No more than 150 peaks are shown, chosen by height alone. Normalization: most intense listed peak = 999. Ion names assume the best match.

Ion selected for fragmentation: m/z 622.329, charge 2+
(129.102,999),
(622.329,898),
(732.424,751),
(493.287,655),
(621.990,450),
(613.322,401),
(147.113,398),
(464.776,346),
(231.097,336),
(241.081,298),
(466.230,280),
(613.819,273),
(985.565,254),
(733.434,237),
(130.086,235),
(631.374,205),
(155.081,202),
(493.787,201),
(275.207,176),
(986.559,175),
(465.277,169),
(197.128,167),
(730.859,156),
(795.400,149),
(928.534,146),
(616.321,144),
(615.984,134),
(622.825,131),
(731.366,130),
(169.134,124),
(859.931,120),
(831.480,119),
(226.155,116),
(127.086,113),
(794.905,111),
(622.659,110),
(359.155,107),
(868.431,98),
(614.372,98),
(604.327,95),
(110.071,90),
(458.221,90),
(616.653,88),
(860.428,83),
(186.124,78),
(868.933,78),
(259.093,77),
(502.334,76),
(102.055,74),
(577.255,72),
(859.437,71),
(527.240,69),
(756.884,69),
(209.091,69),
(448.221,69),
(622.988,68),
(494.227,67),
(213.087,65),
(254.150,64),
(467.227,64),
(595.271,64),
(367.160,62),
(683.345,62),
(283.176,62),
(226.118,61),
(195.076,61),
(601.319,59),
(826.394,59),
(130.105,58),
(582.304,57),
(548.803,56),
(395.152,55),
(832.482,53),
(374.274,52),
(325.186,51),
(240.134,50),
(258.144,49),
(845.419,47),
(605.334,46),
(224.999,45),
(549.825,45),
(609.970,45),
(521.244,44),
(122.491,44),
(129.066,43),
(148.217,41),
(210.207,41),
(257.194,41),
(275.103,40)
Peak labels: 147.113 is y1 +K | 275.207 is y2 +K | 374.274 is y3 +V | 502.334 is y4 +Q | 631.374 is y5 +E | 732.424 is y6 +T | 464.776 is y8++ +PV | 985.565 is y9 +G | 493.287 is y9++ | 259.093 is b2 +EE | 129.102 is y1-H2O | 130.086 is y1-NH3 | 548.803 is y10-H2O++ | 241.081 is b2-H2O | 395.152 is b4-H2O | 494.227 is b5-H2O | 595.271 is b6-H2O | 102.055 is a1 | 231.097 is a2 | 613.322 is parent-H2O++ | 622.329 is parent++ | 127.086 is internal-GP-CO | 155.081 is internal-GP | 169.134 is internal-PV-CO | 197.128 is internal-PV | 254.150 is internal-GPV | 359.155 is internal-TEQ | 458.221 is internal-VTEQ | 130.105 is y1-H2O M+1 | 465.277 is y8++ M+1 | 493.787 is y9++ M+1 | 613.819 is parent-H2O++ M+1 | 622.825 is parent++ M+1 | 733.434 is y6 M+1
Matches:
  EEGPVTEQVKK - very strong
Modifications: none | Calculated mass: 1242.6456 Da | Cleavages seen: 8 of 10 | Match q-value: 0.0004 | Protein's organism: Mus musculus | Measured neutral mass: 1242.643 Da

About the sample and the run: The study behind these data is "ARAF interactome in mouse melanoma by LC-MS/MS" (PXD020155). The specimen is from Mus musculus. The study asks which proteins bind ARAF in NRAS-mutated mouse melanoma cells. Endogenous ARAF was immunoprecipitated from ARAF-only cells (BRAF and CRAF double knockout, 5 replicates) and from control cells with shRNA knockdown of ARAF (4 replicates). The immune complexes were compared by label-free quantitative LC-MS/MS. The digest was prepared with trypsin. Mass spectrometer: Q Exactive HF-X. Fragmentation method: HCD.